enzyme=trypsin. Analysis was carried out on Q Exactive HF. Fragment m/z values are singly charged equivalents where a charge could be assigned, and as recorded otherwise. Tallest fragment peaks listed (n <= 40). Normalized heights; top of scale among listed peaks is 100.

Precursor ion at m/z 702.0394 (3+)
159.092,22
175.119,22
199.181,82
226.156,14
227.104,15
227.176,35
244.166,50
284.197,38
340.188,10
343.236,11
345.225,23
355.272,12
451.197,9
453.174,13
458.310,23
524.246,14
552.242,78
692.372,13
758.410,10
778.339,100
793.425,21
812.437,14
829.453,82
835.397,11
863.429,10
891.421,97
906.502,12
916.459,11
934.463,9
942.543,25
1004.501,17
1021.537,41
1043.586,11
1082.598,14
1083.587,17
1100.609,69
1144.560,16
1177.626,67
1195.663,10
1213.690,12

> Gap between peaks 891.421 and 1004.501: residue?
The residue matching the gap of 113.080 is leucine or isoleucine (L/I), residue mass 113.084.

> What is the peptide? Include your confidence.
1) HGEEVPELLGTIQNELGIR (confidence 0.99)

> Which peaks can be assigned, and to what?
[(175.119, "y1"), (199.181, "LL-CO internal"), (227.104, "PE internal"), (227.176, "LL internal"), (284.197, "LLG internal"), (340.188, "PEL internal"), (345.225, "y3"), (453.174, "b4"), (458.310, "y4"), (524.246, "a5"), (552.242, "b5"), (778.339, "b7"), (829.453, "y7"), (863.429, "a8"), (891.421, "b8"), (942.543, "y8"), (1004.501, "b9"), (1043.586, "y9"), (1082.598, "y10-H2O"), (1083.587, "y10-NH3"), (1100.609, "y10"), (1144.560, "b11-H2O"), (1213.690, "y11")]

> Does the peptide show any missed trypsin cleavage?
Missed sites: 0.